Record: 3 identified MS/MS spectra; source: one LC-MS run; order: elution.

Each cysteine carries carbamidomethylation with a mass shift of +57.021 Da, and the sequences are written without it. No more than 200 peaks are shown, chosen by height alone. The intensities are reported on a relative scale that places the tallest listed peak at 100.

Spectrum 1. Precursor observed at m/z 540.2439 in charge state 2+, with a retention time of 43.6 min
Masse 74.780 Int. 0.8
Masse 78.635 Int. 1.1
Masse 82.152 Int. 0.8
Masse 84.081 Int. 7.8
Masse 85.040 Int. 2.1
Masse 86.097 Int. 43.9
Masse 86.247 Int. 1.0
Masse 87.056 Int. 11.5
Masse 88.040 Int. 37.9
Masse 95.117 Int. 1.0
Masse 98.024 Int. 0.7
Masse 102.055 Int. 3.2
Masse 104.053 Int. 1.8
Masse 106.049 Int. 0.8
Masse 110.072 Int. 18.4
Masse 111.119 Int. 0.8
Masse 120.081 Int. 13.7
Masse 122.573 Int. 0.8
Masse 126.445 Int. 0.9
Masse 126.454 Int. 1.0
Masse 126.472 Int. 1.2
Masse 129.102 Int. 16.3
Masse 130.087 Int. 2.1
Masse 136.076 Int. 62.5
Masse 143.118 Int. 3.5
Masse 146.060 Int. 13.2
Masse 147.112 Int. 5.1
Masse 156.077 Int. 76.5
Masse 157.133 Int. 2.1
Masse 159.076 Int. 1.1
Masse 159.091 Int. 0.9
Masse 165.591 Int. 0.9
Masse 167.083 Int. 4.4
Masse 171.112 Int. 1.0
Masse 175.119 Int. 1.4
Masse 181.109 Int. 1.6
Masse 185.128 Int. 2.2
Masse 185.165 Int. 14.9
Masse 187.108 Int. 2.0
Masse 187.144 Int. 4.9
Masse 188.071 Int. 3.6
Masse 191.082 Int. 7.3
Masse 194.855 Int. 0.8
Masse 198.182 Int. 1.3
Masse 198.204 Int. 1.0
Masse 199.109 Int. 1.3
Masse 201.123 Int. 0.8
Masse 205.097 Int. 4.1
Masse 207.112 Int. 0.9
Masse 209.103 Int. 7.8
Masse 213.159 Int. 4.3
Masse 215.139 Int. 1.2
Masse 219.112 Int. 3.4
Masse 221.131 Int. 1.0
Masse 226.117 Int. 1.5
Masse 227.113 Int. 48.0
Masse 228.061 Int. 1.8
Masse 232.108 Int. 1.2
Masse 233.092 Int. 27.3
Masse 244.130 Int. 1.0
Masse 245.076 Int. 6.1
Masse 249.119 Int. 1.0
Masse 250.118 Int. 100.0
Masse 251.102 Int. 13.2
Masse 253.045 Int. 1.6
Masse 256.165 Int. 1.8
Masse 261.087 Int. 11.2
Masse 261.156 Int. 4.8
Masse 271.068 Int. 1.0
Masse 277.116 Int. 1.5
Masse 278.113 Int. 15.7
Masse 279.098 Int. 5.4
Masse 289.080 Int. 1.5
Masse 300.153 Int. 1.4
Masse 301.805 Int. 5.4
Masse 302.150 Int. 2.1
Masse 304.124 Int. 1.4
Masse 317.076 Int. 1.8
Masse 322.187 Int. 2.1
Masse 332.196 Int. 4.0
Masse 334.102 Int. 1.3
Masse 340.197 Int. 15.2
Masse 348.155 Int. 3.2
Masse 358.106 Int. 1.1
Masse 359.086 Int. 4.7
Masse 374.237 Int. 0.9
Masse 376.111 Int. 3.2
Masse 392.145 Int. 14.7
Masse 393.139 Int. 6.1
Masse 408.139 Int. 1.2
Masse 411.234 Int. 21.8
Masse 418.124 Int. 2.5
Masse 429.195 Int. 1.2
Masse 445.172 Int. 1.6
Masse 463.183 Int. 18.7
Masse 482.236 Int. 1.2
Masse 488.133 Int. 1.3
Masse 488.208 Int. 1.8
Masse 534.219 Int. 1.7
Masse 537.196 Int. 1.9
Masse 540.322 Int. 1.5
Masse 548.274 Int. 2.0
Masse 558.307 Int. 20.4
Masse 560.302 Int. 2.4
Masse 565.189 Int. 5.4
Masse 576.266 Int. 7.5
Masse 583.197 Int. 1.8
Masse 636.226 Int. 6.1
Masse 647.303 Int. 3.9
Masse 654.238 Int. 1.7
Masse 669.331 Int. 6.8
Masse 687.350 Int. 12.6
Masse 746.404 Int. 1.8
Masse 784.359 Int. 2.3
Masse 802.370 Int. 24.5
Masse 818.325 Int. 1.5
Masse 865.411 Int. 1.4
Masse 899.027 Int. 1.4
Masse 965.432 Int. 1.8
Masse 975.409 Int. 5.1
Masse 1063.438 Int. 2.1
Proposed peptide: NYDEFALAH
Confidence: secure, 99%
Not ruled out: none
Source protein: Glutamate decarboxylase (SMACR_12755, A0A8S8ZNC3)
Residues whose order the peaks leave open: none
Ion assignments:
86.097  Imm-L/I
87.056  a(1)
88.040  Imm-D
102.055  Imm-E
110.072  Imm-H
120.081  Imm-F
136.076  Imm-Y
156.077  y(1)
157.133  internal AL-CO
185.128  internal AL
209.103  y(2)-H2O
219.112  internal FA
227.113  y(2)
245.076  internal DE
250.118  a(2)
251.102  internal YD-CO
256.165  internal ALA
261.087  b(2)-NH3
277.116  internal EF
278.113  b(2)
279.098  internal YD
322.187  y(3)-H2O
332.196  internal FAL
340.197  y(3)
348.155  internal EFA
376.111  b(3)-NH3
392.145  internal DEF
393.139  b(3)
408.139  internal YDE
411.234  y(4)
463.183  internal DEFA
558.307  y(5)
669.331  y(6)-H2O
687.350  y(6)
784.359  y(7)-H2O
802.370  y(7)
965.432  y(8)

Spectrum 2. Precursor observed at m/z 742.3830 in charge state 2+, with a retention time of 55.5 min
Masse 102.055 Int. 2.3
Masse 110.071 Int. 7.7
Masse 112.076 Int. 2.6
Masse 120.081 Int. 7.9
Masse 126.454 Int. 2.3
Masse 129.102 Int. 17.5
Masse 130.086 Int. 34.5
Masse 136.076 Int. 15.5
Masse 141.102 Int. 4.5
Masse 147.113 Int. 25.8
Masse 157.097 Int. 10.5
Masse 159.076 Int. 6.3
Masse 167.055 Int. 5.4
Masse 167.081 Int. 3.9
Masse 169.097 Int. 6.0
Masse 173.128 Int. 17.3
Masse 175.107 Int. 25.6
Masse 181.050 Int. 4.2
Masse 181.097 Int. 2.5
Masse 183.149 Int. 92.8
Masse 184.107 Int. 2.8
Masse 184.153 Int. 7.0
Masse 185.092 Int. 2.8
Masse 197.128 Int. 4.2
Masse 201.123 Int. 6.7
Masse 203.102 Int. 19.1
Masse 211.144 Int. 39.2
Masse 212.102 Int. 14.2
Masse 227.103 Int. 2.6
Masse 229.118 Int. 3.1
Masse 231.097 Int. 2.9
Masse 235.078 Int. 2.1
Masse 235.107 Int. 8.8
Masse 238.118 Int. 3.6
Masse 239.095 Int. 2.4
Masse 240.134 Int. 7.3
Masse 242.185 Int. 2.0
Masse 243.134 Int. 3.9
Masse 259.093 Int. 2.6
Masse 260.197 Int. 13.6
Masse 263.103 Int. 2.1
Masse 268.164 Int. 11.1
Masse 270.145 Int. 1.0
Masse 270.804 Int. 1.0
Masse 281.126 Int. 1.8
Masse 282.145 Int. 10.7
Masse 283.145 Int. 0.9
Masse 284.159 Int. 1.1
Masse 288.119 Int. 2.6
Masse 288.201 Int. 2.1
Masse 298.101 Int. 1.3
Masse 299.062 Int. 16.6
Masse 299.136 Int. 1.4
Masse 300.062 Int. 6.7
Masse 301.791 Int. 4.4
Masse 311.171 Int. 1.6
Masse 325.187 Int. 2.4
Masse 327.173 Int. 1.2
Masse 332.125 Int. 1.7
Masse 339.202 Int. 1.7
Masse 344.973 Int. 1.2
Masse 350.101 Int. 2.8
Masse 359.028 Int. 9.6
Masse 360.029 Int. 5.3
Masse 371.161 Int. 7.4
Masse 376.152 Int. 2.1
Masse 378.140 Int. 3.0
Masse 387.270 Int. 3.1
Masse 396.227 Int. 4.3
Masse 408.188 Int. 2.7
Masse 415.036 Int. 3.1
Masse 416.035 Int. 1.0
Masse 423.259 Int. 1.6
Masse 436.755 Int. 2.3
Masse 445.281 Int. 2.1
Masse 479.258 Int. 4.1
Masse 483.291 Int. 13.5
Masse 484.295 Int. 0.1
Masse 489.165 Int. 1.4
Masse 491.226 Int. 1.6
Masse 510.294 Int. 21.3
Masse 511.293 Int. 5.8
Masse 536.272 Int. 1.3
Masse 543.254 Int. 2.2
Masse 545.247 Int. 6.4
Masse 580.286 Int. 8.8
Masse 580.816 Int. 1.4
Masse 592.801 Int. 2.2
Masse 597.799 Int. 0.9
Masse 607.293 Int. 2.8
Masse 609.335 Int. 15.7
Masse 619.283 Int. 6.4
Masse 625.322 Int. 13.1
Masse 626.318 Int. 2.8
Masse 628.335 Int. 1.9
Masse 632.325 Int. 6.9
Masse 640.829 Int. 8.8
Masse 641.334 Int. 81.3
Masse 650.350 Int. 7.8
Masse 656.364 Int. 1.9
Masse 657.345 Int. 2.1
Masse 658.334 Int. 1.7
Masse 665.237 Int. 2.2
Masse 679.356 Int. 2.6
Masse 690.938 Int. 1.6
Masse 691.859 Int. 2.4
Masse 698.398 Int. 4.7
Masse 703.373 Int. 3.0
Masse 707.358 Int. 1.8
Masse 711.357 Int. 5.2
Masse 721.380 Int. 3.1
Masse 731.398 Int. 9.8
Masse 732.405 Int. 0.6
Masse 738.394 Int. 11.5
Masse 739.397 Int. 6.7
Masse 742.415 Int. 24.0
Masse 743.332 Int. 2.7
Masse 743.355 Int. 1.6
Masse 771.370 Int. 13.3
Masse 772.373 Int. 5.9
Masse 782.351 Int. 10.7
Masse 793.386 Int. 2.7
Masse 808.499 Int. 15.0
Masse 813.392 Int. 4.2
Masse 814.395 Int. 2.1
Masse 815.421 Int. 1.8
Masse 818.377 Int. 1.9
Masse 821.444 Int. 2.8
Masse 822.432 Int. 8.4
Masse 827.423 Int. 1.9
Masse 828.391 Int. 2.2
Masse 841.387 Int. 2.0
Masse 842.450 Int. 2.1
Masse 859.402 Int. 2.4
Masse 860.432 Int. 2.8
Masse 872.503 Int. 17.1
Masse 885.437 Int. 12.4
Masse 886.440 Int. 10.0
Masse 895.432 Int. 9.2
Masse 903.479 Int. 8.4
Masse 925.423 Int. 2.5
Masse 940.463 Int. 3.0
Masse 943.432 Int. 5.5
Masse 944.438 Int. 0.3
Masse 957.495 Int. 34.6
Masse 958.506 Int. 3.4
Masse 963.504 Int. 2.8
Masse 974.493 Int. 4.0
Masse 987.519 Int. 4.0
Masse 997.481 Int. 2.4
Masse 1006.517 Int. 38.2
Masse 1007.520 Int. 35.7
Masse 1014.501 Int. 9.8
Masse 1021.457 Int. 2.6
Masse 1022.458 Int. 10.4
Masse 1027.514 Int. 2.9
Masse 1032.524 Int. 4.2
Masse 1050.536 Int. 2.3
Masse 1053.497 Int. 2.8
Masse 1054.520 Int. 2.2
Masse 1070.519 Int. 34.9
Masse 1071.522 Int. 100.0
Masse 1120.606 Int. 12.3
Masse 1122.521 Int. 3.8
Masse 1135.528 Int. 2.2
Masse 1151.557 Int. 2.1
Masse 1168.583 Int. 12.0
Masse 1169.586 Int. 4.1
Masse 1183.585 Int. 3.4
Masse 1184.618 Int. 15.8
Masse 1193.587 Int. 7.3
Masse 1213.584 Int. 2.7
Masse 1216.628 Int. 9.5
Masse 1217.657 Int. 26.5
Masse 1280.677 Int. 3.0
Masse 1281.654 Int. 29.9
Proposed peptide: TTPIGQM(ox)IDSYLK picked at isotope +1
Confidence: secure, 99%
Not ruled out: none
Source protein: dTMP kinase (SMACR_09145, A0A8S8ZU03)
Residues whose order the peaks leave open: G5-Q6
Ion assignments:
129.102  y(1)-H2O
130.086  y(1)-NH3
136.076  Imm-Y
147.113  y(1)
175.107  a(2)
185.092  b(2)-H2O
203.102  b(2)
242.185  y(2)-H2O
260.197  y(2)
268.164  internal PIG
282.145  b(3)-H2O
283.145  b(3)-H2O isotope
376.152  internal M(ox)ID
396.227  internal PIGQ
423.259  y(3)
510.294  y(4)
511.293  y(4) isotope
625.322  y(5)
632.325  y(11)-NH3++
640.829  y(11)++
641.334  y(11)++ isotope
721.380  y(6)-NH3
738.394  y(6)
739.397  y(6) isotope
821.444  y(7)-CH4SO
885.437  y(7)
886.440  y(7) isotope
1006.517  y(9)-CH4SO
1007.520  y(9)-CH4SO isotope
1053.497  y(9)-NH3
1070.519  y(9)
1071.522  y(9) isotope
1183.585  y(10)
1280.677  y(11)

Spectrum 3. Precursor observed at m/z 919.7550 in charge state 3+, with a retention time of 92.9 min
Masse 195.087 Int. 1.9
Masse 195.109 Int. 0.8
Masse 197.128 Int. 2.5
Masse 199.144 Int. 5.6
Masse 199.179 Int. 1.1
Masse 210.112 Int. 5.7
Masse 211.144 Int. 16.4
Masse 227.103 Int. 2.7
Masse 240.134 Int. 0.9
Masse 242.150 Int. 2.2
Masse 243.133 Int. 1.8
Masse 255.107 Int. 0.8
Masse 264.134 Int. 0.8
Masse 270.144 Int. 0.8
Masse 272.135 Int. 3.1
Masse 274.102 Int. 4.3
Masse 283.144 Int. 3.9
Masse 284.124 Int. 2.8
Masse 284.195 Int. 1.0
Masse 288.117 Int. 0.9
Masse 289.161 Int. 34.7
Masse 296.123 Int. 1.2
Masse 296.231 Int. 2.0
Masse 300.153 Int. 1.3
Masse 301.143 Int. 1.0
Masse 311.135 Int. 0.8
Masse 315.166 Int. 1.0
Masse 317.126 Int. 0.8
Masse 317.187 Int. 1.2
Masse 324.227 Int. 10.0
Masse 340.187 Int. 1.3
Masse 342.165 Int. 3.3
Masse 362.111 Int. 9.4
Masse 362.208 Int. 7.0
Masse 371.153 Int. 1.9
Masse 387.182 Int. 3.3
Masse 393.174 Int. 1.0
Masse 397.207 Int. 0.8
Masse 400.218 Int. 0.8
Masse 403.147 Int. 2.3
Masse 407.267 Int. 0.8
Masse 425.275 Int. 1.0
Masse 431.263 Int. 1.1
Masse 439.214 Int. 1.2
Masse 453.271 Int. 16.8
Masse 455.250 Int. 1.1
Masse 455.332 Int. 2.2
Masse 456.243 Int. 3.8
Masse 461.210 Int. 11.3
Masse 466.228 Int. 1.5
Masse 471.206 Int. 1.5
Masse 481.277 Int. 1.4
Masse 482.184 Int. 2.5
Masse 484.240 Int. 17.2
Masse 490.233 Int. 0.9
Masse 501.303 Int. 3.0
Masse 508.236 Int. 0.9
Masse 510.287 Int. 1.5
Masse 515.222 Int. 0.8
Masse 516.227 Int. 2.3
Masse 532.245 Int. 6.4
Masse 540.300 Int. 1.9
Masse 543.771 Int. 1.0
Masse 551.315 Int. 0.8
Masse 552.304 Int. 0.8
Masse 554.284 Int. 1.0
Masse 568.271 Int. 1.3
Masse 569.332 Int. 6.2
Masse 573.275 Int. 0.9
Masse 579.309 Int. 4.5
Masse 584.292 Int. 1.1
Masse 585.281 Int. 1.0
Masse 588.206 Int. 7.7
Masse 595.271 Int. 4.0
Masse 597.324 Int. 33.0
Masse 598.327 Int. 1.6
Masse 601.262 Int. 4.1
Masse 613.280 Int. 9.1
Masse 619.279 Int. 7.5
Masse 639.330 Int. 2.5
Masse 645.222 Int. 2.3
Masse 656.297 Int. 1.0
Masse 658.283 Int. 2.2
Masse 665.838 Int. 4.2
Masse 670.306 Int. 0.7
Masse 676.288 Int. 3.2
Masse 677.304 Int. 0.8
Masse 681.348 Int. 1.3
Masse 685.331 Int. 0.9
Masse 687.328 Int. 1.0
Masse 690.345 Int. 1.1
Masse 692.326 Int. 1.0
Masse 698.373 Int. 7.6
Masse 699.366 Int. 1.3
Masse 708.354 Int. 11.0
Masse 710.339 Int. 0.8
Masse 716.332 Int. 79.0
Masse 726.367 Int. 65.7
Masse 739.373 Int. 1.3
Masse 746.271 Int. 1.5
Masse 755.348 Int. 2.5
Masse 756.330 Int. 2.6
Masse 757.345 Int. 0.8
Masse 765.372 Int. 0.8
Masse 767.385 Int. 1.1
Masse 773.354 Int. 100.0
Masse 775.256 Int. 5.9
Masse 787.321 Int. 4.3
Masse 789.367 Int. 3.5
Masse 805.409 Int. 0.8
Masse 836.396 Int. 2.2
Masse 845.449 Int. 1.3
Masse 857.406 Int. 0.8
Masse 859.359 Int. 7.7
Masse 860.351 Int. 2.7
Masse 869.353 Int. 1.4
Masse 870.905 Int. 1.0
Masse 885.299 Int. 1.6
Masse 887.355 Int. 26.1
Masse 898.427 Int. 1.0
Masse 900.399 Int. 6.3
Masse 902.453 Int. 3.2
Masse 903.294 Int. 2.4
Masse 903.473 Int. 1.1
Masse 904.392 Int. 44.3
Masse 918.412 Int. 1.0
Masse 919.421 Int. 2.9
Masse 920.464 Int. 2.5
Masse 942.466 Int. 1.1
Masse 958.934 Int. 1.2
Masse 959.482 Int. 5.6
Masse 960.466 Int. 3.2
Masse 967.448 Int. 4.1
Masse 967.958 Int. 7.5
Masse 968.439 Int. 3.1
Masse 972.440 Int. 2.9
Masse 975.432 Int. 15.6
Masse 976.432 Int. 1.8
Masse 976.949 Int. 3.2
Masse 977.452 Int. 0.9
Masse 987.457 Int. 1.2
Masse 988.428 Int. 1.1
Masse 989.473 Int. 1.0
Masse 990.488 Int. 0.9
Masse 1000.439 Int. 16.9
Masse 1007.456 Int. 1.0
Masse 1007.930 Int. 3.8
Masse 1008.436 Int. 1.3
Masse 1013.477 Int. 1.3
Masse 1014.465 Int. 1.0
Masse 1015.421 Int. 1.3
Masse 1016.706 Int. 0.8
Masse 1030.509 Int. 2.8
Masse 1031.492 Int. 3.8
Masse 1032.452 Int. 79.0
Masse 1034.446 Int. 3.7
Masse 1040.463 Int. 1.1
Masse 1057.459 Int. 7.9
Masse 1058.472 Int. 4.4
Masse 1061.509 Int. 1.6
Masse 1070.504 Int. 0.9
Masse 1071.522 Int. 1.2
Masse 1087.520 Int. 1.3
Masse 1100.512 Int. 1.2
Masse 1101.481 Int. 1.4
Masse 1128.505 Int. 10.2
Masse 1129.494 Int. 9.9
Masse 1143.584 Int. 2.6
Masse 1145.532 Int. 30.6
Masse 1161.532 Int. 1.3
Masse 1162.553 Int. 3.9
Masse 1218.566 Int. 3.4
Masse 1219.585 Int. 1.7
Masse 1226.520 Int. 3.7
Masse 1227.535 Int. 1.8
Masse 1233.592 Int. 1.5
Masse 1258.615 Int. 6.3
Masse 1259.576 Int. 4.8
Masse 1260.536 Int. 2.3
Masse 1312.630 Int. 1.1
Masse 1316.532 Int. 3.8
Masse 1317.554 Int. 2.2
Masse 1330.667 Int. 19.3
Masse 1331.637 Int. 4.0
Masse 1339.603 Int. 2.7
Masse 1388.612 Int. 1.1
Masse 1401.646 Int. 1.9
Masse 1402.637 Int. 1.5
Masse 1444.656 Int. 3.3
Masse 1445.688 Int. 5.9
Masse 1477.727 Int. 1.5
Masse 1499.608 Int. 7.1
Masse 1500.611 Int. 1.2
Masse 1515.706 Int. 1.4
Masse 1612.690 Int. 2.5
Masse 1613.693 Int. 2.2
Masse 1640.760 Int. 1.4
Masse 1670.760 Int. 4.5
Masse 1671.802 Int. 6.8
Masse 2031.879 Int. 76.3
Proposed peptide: SGEPLIEPPS(ph)PEGEILGAMGPSAGDNR
Confidence: probable, 90%
Not ruled out: none
Source protein: Uncharacterized protein (SMACR_06721, A0A8S8ZR59)
Residues whose order the peaks leave open: S1-E3, P8-S10, P11-E14, G24-D25, N26-R27
Ion assignments:
211.144  internal PL
227.103  internal EP
242.150  internal LGA
243.133  internal IE
272.135  y(2)-NH3
274.102  b(3)
284.124  internal GEP
284.195  internal ILG
289.161  y(2)
300.153  internal GEI
317.126  internal GAMG
324.227  internal PLI
340.187  internal EPL
362.111  internal PPS(ph)
371.153  b(4)
387.182  y(8)++
397.207  internal GEPL
453.271  internal EPLI
456.243  a(5)
461.210  y(4)
466.228  b(5)-H2O
484.240  b(5)
515.222  y(5)-NH3
532.245  y(5)
569.332  a(6)
573.275  y(12)++
579.309  b(6)-H2O
588.206  internal PPS(ph)PE
597.324  b(6)
598.327  b(6) isotope
601.262  y(6)-H2O
619.279  y(6)
639.330  internal PEGEIL
685.331  y(14)-H2O++
698.373  a(7)
708.354  b(7)-H2O
716.332  y(7)
726.367  b(7)
755.348  y(8)-H2O
756.330  y(8)-NH3
773.354  y(8)
805.409  b(8)-H2O
887.355  y(9)-NH3
902.453  b(9)-H2O
904.392  y(9)
967.448  y(20)-H3PO4++
975.432  y(10)
976.432  y(10) isotope
1007.930  y(20)-NH3++
1008.436  y(20)-NH3++ isotope
1015.421  y(11)-NH3
1032.452  y(11)
1128.505  y(12)-NH3
1145.532  y(12)
1258.615  y(13)
1401.646  b(14)-H3PO4
1670.760  y(17)
2031.879  y(20)

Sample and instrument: Source organism: Sordaria macrospora. The sample: strain: R19027 (wild type); genotype: wild type; genome: PRJNA391581; material: mycelium; time: 7 days; medium: BMM liquid medium; method: trypsin digestion, pH 8. The peptides result from digestion with trypsin.